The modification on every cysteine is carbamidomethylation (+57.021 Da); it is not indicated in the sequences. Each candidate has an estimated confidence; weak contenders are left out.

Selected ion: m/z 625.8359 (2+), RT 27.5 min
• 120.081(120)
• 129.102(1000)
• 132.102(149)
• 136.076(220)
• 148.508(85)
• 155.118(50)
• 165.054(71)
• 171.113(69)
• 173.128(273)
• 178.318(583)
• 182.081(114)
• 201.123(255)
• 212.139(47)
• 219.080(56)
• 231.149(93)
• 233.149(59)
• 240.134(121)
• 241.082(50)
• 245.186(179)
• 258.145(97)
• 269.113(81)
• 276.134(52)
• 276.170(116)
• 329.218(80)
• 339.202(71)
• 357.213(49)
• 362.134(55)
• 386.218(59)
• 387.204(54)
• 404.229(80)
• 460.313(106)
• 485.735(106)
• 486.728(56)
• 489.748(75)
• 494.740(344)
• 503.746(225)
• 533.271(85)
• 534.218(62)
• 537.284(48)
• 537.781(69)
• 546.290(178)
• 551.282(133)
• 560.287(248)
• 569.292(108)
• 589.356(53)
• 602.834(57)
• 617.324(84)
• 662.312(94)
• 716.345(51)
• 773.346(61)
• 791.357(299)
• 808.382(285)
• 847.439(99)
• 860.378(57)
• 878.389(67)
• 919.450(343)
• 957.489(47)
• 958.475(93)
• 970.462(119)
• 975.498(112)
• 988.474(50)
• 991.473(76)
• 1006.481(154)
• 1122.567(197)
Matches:
#1 KFQEEEKSLL [99%]
Theoretical neutral mass: 1249.6554 Da | Intensity explained: 52% | Cleavages seen: 9 of 9 | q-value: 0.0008 | From protein: Serum paraoxonase/arylesterase 1 (PON1, P27169) | Organism: Homo sapiens | Neutral mass: 1249.657 Da
Fragment ions: 120.08 -> immonium F; 132.10 -> y1; 173.13 -> SL-CO internal; 201.12 -> SL internal; 240.13 -> EK-H2O internal; 245.19 -> y2; 258.15 -> EK internal; 276.13 -> FQ internal; 276.17 -> b2; 329.22 -> KSL internal; 386.22 -> b3-H2O; 387.20 -> b3-NH3; 404.23 -> b3; 460.31 -> y4; 494.74 -> b8-H2O(2+); 503.75 -> b8(2+); 533.27 -> b4; 534.22 -> FQEE internal; 551.28 -> b9-H2O(2+); 560.29 -> b9(2+); 589.36 -> y5; 617.32 -> p-NH3(2+); 662.31 -> b5; 773.35 -> b6-H2O; 791.36 -> b6; 847.44 -> y7; 919.45 -> b7; 957.49 -> y8-H2O; 958.48 -> y8-NH3; 975.50 -> y8; 988.47 -> b8-H2O; 1006.48 -> b8; 1122.57 -> y9

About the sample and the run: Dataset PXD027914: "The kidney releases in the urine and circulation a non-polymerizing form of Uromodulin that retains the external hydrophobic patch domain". Sample origin: Homo sapiens. The sample: method: Orbitrap Fusion Lumos, chymotrypsin digest, EThcD. The protein sample was treated with chymotrypsin for digestion. Acquired with HCD fragmentation.